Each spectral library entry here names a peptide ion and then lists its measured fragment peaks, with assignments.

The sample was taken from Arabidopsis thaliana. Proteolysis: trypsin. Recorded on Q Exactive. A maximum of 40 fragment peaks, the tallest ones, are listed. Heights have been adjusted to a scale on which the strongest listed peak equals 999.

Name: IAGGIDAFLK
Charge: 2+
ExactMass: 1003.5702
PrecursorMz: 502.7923
msms:
- [147.1128, 47, "y1"]
- [157.1331, 293, "a2"]
- [185.1262, 152, "b2"]
- [199.1803, 38]
- [201.1221, 22]
- [219.1125, 18, "AF internal"]
- [242.1483, 23, "b3"]
- [260.1958, 68, "y2"]
- [271.1760, 28, "a4"]
- [299.1709, 26, "b4"]
- [301.1133, 36]
- [334.1384, 50, "DAF internal"]
- [343.1600, 35, "GGID internal"]
- [396.1851, 19]
- [407.2637, 88, "y3"]
- [414.1955, 72]
- [448.1815, 40]
- [472.2169, 27]
- [478.3010, 139, "y4"]
- [482.2583, 21]
- [485.2326, 27]
- [516.2456, 40]
- [519.2174, 26]
- [533.2692, 64]
- [543.2534, 24]
- [561.2645, 94]
- [587.2769, 19]
- [593.3265, 147, "y5"]
- [604.3101, 37]
- [632.3021, 64]
- [646.3541, 38]
- [662.3331, 64]
- [674.3501, 47]
- [706.4141, 49, "y6"]
- [745.3976, 28]
- [763.4355, 109, "y7"]
- [778.3644, 41]
- [820.4523, 999, "y8"]
- [891.4890, 819, "y9"]
- [906.4608, 19]
Est. probability: 99%

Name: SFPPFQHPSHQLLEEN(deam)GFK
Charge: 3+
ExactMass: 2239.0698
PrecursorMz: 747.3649
msms:
- [207.1120, 161, "a2"]
- [235.1059, 29, "b2"]
- [351.2011, 60, "y3"]
- [450.7253, 26]
- [464.7221, 35]
- [466.2270, 33, "y4"]
- [473.2366, 31]
- [514.7565, 18]
- [528.7521, 117]
- [585.2930, 69]
- [595.2707, 20, "y5"]
- [603.3034, 23]
- [607.2959, 63, "PPFQH internal"]
- [636.9780, 96, "y16^3"]
- [641.8324, 27]
- [663.3218, 92]
- [669.3283, 999, "y17^3"]
- [700.3439, 57, "y12^2"]
- [706.3643, 34]
- [724.3152, 30, "y6"]
- [768.8746, 17, "y13^2"]
- [770.8735, 26]
- [791.3786, 23]
- [828.3894, 52]
- [837.3954, 49, "y7"]
- [856.9033, 35]
- [906.4337, 41, "y15^2"]
- [916.4380, 17]
- [921.4770, 22]
- [928.4338, 29]
- [930.4393, 27]
- [945.9529, 27, "y16-H2O^2"]
- [950.4804, 57, "y8"]
- [954.9636, 254, "y16^2"]
- [966.4233, 18]
- [1003.4886, 339, "y17^2"]
- [1068.5406, 20]
- [1078.5385, 27, "y9"]
- [1095.4680, 20]
- [1399.6801, 51, "y12"]
Est. probability: 98%